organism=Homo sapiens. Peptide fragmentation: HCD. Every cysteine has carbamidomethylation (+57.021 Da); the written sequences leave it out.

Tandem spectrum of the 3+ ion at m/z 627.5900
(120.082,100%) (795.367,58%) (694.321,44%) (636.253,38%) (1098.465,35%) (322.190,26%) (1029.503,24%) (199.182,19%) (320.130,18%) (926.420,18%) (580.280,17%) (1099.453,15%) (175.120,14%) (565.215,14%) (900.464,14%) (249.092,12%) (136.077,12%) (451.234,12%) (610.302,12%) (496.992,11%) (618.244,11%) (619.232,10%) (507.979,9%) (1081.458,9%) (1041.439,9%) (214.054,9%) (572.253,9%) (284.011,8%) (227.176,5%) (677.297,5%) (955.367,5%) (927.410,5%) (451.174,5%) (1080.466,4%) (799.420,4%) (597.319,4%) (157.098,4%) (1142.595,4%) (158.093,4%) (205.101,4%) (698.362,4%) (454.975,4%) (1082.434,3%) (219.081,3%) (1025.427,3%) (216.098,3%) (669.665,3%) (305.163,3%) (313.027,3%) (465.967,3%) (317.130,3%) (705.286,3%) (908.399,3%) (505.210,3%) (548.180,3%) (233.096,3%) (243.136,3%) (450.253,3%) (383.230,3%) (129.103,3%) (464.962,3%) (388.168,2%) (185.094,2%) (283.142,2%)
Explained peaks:
120.082  imm F
158.093  y1-NH3
175.120  y1
185.094  b2-CH4SO
205.101  internal MT-CO
216.098  internal TN
219.081  internal M(ox)A
233.096  internal MT
249.092  b2
305.163  y2-NH3
317.130  internal AMN
320.130  b3
322.190  y2
388.168  internal AMNA
451.174  b4
451.234  y3
565.215  b5
572.253  b6-CH4SO
580.280  y4
618.244  b6-H2O
619.232  b6-NH3
636.253  b6
677.297  y5-NH3
694.321  y5
795.367  y6
908.399  y7-H2O
955.367  b9
1041.439  y8
1098.465  y9
Best hit: TM(ox)AMNAFGDMTNEEFR
Confidence in the match: fairly confident
Precursor error: -3.0 ppm
Bond coverage: 14 of 15
From protein: Cathepsin L2 (CTSV, O60911)
Position in protein: 74-89
Organism: Homo sapiens
Stretches of unproven order: T1-M2